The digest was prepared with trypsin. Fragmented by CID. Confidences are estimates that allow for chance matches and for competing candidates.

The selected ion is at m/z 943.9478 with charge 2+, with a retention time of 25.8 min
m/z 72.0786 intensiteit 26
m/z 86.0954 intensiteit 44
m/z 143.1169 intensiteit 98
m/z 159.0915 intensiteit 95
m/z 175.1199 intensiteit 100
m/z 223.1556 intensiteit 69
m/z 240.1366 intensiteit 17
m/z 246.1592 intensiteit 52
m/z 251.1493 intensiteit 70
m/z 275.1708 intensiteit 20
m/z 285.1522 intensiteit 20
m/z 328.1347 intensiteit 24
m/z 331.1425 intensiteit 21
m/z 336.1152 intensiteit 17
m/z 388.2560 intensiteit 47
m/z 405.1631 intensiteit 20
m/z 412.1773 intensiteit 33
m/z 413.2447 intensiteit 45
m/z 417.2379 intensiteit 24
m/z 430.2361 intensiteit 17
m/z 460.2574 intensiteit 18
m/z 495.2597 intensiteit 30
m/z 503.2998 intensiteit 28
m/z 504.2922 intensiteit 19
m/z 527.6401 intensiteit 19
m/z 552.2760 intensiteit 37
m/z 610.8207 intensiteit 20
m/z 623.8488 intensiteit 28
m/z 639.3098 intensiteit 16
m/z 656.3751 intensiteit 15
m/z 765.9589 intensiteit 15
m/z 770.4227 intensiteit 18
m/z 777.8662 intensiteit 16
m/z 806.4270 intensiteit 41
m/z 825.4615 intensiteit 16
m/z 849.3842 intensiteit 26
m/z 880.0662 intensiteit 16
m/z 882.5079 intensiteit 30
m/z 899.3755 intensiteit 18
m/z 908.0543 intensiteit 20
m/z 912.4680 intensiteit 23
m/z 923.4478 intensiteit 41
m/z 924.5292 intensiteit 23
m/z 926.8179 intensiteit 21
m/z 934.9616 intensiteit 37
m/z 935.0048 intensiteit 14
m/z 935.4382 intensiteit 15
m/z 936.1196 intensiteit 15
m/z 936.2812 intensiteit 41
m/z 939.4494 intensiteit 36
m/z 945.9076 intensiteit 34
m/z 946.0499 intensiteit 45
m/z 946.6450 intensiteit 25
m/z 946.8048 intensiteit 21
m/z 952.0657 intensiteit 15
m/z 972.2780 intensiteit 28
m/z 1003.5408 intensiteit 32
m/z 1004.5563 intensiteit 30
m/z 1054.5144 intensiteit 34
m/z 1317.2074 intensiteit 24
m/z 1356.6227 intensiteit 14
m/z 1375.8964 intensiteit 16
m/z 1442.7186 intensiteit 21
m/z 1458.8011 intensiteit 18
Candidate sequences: not identified